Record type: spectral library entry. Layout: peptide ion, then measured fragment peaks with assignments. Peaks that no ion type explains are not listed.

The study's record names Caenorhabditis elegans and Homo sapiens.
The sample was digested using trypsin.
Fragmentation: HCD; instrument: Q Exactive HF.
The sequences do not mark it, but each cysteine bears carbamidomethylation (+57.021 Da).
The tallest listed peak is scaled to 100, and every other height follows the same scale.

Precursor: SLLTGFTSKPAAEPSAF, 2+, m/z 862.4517
    (120.0812,81.1) imm F
    (166.0864,25.0) y(1)+
    (173.1288,65.4) a(2)+
    (201.1236,100.0) b(2)+
    (237.1228,18.5) y(2)+
    (238.1187,33.5) int PSA-H2O
    (240.1338,17.2) int PAA
    (256.1302,27.6) int PSA
    (314.2089,20.6) b(3)+
    (369.1790,33.4) int PAAE
    (421.2087,68.9) y(4)+
    (720.3813,16.9) b(7)+
    (789.3832,29.6) y(8)+
    (1105.5571,16.5) y(11)+
    (1303.6783,13.2) b(13)+
Assignment confidence: high

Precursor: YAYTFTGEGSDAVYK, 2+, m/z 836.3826
    (120.0808,24.1) imm F
    (129.1030,18.3) y(1)-H2O+
    (130.0864,11.2) y(1)-NH3+
    (136.0759,100.0) imm Y
    (147.1128,21.2) y(1)+
    (207.1129,32.2) a(2)+
    (235.1078,42.7) b(2)+
    (310.1747,21.5) y(2)+
    (480.2769,10.0) y(4)+
    (499.2227,7.3) b(4)+
    (739.3644,11.3) y(7)+
    (804.3624,8.2) b(7)+
    (868.4038,6.6) y(8)+
    (925.4258,19.4) y(9)+
    (1026.4739,20.1) y(10)+
    (1173.5444,10.8) y(11)+
Assignment confidence: high

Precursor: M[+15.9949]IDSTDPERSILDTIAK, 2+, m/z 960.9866
    (147.1128,57.1) y(1)+
    (187.1441,12.5) int TI-CO
    (197.1297,10.7) b(2)-CH4SO+
    (200.1393,18.4) y(2)-H2O+
    (201.1240,13.1) y(2)-NH3+
    (215.1393,9.5) int TI
    (218.1505,100.0) y(2)+
    (229.1182,11.8) int ID
    (233.1317,60.9) a(2)+
    (261.1258,31.1) b(2)+
    (312.1555,25.5) b(3)-CH4SO+
    (330.1661,9.7) int LDT
    (331.2346,18.5) y(3)+
    (376.1515,21.8) b(3)+
    (432.2819,40.7) y(4)+
    (547.3094,13.1) y(5)+
    (574.7466,8.8) b(10)++
    (621.8617,47.9) y(11)++
    (660.3914,9.0) y(6)+
    (679.2571,10.2) b(6)+
    (745.3443,11.9) b(13)++
    (773.3974,22.7) y(14)++
    (786.8636,13.7) b(14)-H2O++
    (928.9844,80.6) parent-CH4SO++
    (1197.5667,8.4) b(11)-CH4SO+
    (1242.7010,32.0) y(11)+
    (1261.5769,14.2) b(11)+
    (1489.6698,13.4) b(13)+
    (1590.7202,9.7) b(14)+
    (1660.8413,9.6) y(15)+
Assignment confidence: high

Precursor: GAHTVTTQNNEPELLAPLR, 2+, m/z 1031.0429
    (175.1191,16.3) y(1)+
    (221.1028,7.5) int HT-H2O
    (238.1304,6.8) a(3)+
    (239.1140,26.4) int HT
    (248.1143,41.0) b(3)-H2O+
    (266.1248,81.9) b(3)+
    (320.1714,5.2) int HTV-H2O
    (338.1830,3.9) int HTV
    (339.1780,12.6) a(4)+
    (349.1620,60.3) b(4)-H2O+
    (367.1723,80.0) b(4)+
    (368.2299,11.4) y(3)-NH3+
    (385.2559,44.7) y(3)+
    (438.2452,13.7) a(5)+
    (448.2303,62.5) b(5)-H2O+
    (456.2932,38.1) y(4)+
    (466.2407,33.8) b(5)+
    (549.2785,20.1) b(6)-H2O+
    (567.2891,18.3) b(6)+
    (569.3782,13.8) y(5)+
    (650.3275,11.1) b(7)-H2O+
    (668.3387,7.4) b(7)+
    (682.4625,20.0) y(6)+
    (778.3859,6.7) b(8)-H2O+
    (796.4022,5.5) b(8)+
    (908.5574,71.1) y(8)+
    (958.0096,11.7) y(17)-H2O++
    (958.5018,15.2) y(17)-NH3++
    (967.0094,12.1) y(17)++
    (1022.0322,17.4) parent-H2O++
    (1022.5333,24.0) parent-NH3++
    (1024.4751,4.4) b(10)+
    (1037.6061,12.6) y(9)+
    (1136.5066,4.7) b(11)-NH3+
    (1151.6453,19.3) y(10)+
    (1153.5181,12.4) b(11)+
    (1248.6603,5.1) y(11)-NH3+
    (1265.6847,36.9) y(11)+
    (1376.7161,13.0) y(12)-NH3+
    (1393.7462,26.3) y(12)+
    (1477.7684,6.4) y(13)-NH3+
    (1494.7928,49.1) y(13)+
    (1578.8123,10.8) y(14)-NH3+
    (1595.8389,100.0) y(14)+
    (1694.9091,42.8) y(15)+
    (1778.9270,6.8) y(16)-NH3+
    (1795.9609,36.5) y(16)+
Assignment confidence: high